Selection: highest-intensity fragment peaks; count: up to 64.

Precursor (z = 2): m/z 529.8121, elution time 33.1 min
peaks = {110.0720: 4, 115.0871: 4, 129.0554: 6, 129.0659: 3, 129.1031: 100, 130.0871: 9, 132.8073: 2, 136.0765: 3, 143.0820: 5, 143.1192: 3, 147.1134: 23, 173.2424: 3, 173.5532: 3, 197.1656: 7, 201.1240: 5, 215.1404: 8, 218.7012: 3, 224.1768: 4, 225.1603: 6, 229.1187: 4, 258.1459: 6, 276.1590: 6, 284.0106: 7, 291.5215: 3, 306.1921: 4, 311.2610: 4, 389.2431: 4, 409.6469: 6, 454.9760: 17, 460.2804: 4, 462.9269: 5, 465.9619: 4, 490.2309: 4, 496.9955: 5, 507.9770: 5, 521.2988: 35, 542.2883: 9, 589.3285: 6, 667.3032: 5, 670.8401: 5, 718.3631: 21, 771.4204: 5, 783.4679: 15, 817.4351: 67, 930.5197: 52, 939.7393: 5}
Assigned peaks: 147.1134: y1 +K | 276.1590: y2 +E | 389.2431: y3 +L | 460.2804: y4 +A | 589.3285: y5 +E | 718.3631: y6 +E | 817.4351: y7 +V | 930.5197: y8 +L | 783.4679: b7 | 129.1031: y1-H2O | 130.0871: y1-NH3 | 258.1459: y2-H2O | 224.1768: b2-H2O | 225.1603: b2-NH3 | 521.2988: p-NH3++ | 201.1240: VE-CO internal | 229.1187: VE internal
Hits:
- KLVEEALEK (secure)
Mods: none | Formula: C47H83N11O16 | Calculated monoisotopic mass: 1057.6019 Da | Intensity explained: 72% | Bond coverage: 8 of 8 | Organism: Homo sapiens | Observed mass: 1057.610 Da | Residues whose order the peaks leave open: none

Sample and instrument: Taxon: Homo sapiens. Peptide fragmentation: HCD.